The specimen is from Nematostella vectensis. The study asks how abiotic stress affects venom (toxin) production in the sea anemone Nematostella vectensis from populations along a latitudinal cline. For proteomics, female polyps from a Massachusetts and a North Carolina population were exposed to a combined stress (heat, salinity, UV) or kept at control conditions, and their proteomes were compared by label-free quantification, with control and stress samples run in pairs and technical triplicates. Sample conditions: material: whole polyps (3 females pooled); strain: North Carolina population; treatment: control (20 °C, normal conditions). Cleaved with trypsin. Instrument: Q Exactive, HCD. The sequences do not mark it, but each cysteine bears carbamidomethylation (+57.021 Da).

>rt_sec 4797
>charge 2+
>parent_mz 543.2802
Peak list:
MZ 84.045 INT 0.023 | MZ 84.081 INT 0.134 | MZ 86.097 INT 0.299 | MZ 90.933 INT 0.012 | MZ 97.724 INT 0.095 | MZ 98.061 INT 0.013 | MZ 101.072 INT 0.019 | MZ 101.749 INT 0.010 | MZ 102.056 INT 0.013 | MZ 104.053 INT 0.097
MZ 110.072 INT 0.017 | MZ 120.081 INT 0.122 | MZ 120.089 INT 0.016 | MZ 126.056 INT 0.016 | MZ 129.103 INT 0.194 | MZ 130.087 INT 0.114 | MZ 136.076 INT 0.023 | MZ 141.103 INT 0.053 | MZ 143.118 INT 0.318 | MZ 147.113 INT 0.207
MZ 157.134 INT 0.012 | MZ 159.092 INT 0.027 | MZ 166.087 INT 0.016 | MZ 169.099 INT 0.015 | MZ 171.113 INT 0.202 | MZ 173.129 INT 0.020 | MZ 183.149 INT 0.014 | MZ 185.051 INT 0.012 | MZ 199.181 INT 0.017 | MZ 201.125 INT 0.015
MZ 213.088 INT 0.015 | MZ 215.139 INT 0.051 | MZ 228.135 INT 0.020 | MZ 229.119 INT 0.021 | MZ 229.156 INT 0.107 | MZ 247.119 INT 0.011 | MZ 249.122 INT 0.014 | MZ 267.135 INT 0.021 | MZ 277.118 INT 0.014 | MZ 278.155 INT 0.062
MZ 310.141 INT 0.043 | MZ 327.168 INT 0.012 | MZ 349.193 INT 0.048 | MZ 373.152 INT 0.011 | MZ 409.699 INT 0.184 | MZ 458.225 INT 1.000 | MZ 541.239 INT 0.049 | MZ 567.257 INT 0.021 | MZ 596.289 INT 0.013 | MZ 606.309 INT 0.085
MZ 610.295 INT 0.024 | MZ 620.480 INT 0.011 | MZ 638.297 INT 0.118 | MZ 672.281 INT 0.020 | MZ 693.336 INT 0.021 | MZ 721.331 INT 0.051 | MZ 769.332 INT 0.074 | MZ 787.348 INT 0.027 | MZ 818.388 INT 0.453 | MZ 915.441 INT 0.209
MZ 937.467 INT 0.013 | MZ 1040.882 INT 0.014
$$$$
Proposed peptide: VAPPDWAAMK
Probability correct: 0.99
Molecular formula: C50H76N12O13S
Calculated monoisotopic mass: 1084.5376 Da
Precursor mass error: +7.6 ppm
Share of listed intensity explained: 75%
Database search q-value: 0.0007
Taxon: Nematostella vectensis
Neutral mass: 1084.546 Da
Fragment ions: 458.225 y8(2+) | 818.388 y7 | 143.118 a2 | 915.441 y8 | 147.113 y1 | 171.113 b2 | 129.103 y1-18 | 409.699 y7(2+) | 84.081 imm(K-17) | 638.297 int(PPDWAA) | 130.087 y1-17 | 104.053 imm(M) | 606.309 y5 | 278.155 y2 | 141.103 int(AP-28) | 721.331 y6 | 541.239 int(PDWAA) | 349.193 y3 | 310.141 int(PPD) | 159.092 imm(W) | 567.257 int(PPDWA) | 672.281 int(PDWAAM) | 213.088 int(PD) | 169.099 int(AP) | 373.152 int(DWA)